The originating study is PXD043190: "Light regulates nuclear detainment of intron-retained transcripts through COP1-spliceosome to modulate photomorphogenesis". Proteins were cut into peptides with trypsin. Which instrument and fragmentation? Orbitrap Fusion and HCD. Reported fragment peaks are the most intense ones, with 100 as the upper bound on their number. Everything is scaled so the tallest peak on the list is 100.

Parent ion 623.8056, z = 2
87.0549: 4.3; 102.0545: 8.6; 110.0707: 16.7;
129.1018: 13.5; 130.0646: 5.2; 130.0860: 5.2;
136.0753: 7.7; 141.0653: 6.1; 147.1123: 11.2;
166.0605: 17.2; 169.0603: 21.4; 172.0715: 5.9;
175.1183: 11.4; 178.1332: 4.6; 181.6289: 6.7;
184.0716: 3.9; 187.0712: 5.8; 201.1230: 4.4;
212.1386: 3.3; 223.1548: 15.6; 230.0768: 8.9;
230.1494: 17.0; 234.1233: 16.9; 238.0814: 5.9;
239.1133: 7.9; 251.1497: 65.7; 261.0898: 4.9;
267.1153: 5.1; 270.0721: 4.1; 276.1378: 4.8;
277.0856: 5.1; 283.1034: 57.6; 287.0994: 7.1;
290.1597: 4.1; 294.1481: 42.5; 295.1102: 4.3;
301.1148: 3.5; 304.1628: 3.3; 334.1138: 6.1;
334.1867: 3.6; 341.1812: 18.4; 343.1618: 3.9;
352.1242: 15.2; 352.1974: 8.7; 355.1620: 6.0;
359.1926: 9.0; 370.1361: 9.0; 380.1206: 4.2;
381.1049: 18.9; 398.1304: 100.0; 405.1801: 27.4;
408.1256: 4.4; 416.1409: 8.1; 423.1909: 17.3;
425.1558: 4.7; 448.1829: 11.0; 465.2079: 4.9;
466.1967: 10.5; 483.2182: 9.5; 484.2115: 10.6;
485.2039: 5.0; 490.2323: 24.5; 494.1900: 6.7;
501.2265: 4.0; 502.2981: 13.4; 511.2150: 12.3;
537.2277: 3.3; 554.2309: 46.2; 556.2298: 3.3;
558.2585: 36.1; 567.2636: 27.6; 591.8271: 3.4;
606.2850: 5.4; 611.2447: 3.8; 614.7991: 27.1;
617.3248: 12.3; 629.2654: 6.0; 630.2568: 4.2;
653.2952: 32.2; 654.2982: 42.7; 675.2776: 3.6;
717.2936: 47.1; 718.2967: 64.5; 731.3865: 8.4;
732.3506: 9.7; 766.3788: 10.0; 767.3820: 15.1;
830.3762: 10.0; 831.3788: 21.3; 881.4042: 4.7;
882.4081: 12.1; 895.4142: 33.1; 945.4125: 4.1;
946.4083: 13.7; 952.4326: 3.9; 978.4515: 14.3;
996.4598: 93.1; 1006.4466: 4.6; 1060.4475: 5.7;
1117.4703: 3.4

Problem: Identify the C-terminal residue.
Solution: Arginine, written R.

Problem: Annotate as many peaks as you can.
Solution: y_1 175.1183 | y_2 304.1628 | y_4 502.2981 | y_5 617.3248 | y_6 732.3506 | y_7 895.4142 | y_8 996.4598 | y_9++ 567.2636 | b_2 251.1497 | b_3 352.1974 | y_8-H2O 978.4515 | y_9-H2O++ 558.2585 | b_3-H2O 334.1867 | a_2 223.1548 | prec-H2O++ 614.7991 | immonium E 102.0545 | immonium H 110.0707 | immonium Y 136.0753

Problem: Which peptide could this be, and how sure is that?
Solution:
1) LHTYDDVVER, very strong, 99%